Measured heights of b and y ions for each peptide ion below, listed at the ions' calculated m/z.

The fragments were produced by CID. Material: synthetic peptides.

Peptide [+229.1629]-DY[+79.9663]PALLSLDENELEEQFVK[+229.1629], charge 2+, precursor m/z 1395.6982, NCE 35
475.34	60	y2
588.23	190	b2
622.41	140	y3
682.87	10	y9 2+
685.28	50	b3
747.39	20	y10 2+
750.47	150	y4
756.32	120	b4
804.90	20	y11 2+
861.44	70	y12 2+
869.40	330	b5
879.51	180	y5
904.96	50	y13 2+
961.50	30	y14 2+
982.48	420	b6
1008.56	140	y6
1018.04	80	y15 2+
1053.56	160	y16 2+
1069.52	70	b7
1102.09	170	y17 2+
1121.64	200	y7
1182.60	40	b8
1223.60	140	y18 2+
1250.68	140	y8
1297.63	619	b9
1364.73	999	y9
1426.67	100	b10
1493.77	240	y10
1540.71	90	b11
1608.80	170	y11
1669.76	70	b12
1721.88	50	y12
1782.84	70	b13
1808.91	180	y13
1911.88	50	b14
1922.00	100	y14

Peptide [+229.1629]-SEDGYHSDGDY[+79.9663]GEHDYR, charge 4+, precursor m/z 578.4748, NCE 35
175.12	20	y1
295.64	80	y4 2+
338.18	609	y2
340.46	40	y7 3+
436.15	10	y10 3+
446.24	80	b2
453.21	110	y3
459.71	140	b6 2+
465.16	10	y11 3+
503.23	70	b7 2+
510.18	420	y7 2+
560.74	180	b8 2+
561.27	460	b3
565.20	40	y13 3+
567.70	60	y8 2+
589.25	30	b9 2+
590.27	50	y4
596.21	150	y9 2+
618.29	50	b4
620.23	80	b14 3+
622.55	60	y15 3+
646.77	390	b10 2+
653.72	120	y10 2+
658.57	999	b15 3+
697.24	220	y11 2+
712.93	20	b16 3+
719.31	30	y5
765.77	40	y12 2+
768.28	30	b11 2+
776.33	30	y6
781.36	200	b5
796.79	50	b12 2+
847.30	10	y13 2+
861.31	60	b13 2+
1019.36	10	y7

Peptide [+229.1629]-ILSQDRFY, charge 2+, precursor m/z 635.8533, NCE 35
329.15	70	y2
343.25	310	b1
456.34	270	b2
471.78	959	b6 2+
485.25	889	y3
543.37	120	b3
545.32	260	b7 2+
600.28	40	y4
671.43	150	b4
728.34	40	y5
786.46	999	b5
815.37	260	y6
928.45	470	y7

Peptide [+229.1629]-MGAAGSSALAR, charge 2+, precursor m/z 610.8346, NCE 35
175.12	77	y1
246.16	26	y2
359.24	26	y3
361.21	307	b1
418.23	192	b2
430.28	51	y4
489.27	371	b3
517.31	64	y5
560.31	333	b4
604.34	38	y6
617.33	115	b5
661.36	333	y7
704.36	115	b6
732.40	397	y8
791.39	179	b7
803.44	230	y9
860.46	999	y10
862.43	577	b8
975.51	410	b9
1046.55	384	b10

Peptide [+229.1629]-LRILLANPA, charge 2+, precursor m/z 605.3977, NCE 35
187.11	190	y2
301.15	40	y3
343.25	10	b1
363.27	30	b4 2+
419.81	80	b5 2+
455.33	180	b6 2+
499.36	40	b2
512.35	999	b7 2+
560.87	470	b8 2+
612.44	10	b3
725.52	80	b4
838.61	140	b5
867.54	40	y8
909.64	280	b6
1023.69	959	b7

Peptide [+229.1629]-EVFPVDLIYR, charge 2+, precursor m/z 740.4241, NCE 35
338.18	20	y2
359.21	220	b1
451.27	10	y3
458.28	260	b2
564.35	999	y4
605.35	410	b3
679.38	30	y5
702.40	20	b4
778.45	10	y6
801.47	50	b5
875.50	370	y7
916.50	979	b6
1022.57	320	y8
1029.58	170	b7
1121.64	260	y9
1142.67	150	b8
1305.73	70	b9

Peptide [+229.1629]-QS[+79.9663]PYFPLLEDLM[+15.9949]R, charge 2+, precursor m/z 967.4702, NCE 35
358.23	80	b1
435.24	100	y3
525.23	180	b2
550.27	60	y4
656.83	10	y10 2+
679.31	50	y5
705.36	10	y11 2+
785.34	120	b4
788.86	20	y12 2+
792.39	40	y6
905.48	60	y7
932.41	380	b5
1002.53	370	y8
1142.55	50	b7
1149.60	140	y9
1255.63	50	b8
1312.66	10	y10
1384.68	80	b9
1409.71	999	y11
1499.70	130	b10
1576.71	10	y12
1612.79	10	b11
1759.82	20	b12

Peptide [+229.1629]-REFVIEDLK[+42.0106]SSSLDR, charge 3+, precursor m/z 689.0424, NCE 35
258.16	42	b2 2+
331.69	28	b3 2+
332.67	14	y6 2+
381.23	84	b4 2+
386.27	14	b1
403.23	28	y3
417.72	28	y7 2+
437.77	127	b5 2+
474.26	42	y8 2+
490.26	99	y4
502.29	141	b6 2+
515.31	28	b2
531.77	14	y9 2+
559.81	999	b7 2+
577.29	197	y5
616.35	253	b8 2+
652.84	28	y11 2+
662.38	84	b3
664.33	535	y6
701.40	267	b9 2+
702.37	127	y12 2+
744.92	127	b10 2+
761.45	99	b4
788.43	70	b11 2+
831.95	28	b12 2+
834.43	295	y7
874.53	70	b5
888.49	28	b13 2+
946.00	605	b14 2+
947.52	717	y8
1003.58	56	b6
1062.54	113	y9
1118.60	84	b7
1191.59	42	y10
1231.69	56	b8

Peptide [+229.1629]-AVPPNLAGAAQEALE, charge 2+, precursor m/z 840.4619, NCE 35
301.21	145	b1
400.28	999	b2
461.22	36	y4
589.28	91	y5
660.32	127	y6
708.42	91	b5
731.36	309	y7
788.38	218	y8
821.51	127	b6
859.42	91	y9
892.55	327	b7
949.57	127	b8
972.50	91	y10
1020.60	418	b9
1091.64	309	b10
1219.70	91	b11
1280.65	999	y13
1348.74	55	b12
1379.72	55	y14
1419.78	36	b13

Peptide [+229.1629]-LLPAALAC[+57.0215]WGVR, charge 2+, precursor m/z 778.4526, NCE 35
343.25	370	b1
456.34	420	b2
517.29	20	y4
550.79	10	y10 2+
607.33	10	y11 2+
624.43	40	b4
677.32	20	y5
695.47	70	b5
748.36	50	y6
808.55	50	b6
861.44	50	y7
879.59	60	b7
932.48	50	y8
1003.51	40	y9
1039.62	40	b8
1100.57	999	y10
1213.65	240	y11
1225.70	10	b9
1282.72	20	b10
1381.79	30	b11

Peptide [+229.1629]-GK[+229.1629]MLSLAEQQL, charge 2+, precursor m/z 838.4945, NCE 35
388.22	20	y3
488.31	20	b5 2+
544.85	150	b6 2+
580.37	70	b7 2+
588.30	20	y5
644.89	270	b8 2+
695.40	50	y10 2+
701.38	20	y6
708.92	300	b9 2+
772.95	999	b10 2+
775.49	30	b3
788.41	60	y7
975.61	40	b5
1088.69	110	b6
1159.73	60	b7
1288.77	90	b8
1416.83	30	b9

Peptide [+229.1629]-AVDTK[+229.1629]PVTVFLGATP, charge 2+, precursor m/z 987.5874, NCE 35
515.30	60	b3
635.89	20	b8 2+
685.43	90	b9 2+
758.96	130	b10 2+
815.50	200	b11 2+
844.01	300	b12 2+
879.53	340	b13 2+
930.06	999	b14 2+
1169.73	10	b7
1369.85	30	b9
1459.87	20	y12
1516.91	20	b10
1630.00	10	b11

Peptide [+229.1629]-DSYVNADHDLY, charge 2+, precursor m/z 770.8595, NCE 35
345.20	20	b1
547.25	40	y4
566.27	120	b8 2+
595.29	30	b3
623.78	999	b9 2+
662.28	20	y5
680.32	440	b10 2+
694.36	50	b4
733.32	10	y6
808.40	40	b5
847.36	20	y7
879.44	60	b6
994.47	180	b7
1131.53	10	b8
1196.52	10	y10

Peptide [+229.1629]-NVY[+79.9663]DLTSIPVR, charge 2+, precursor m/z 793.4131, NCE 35
344.21	150	b1
371.24	569	y3
443.28	70	b2
484.32	150	y4
571.36	170	y5
572.28	80	y9 2+
672.40	100	y6
686.31	70	b3
785.49	999	y7
801.34	480	b4
900.51	20	y8
914.42	130	b5
1015.47	60	b6
1102.50	40	b7
1143.54	90	y9
1215.59	50	b8
1242.61	90	y10
1411.71	60	b10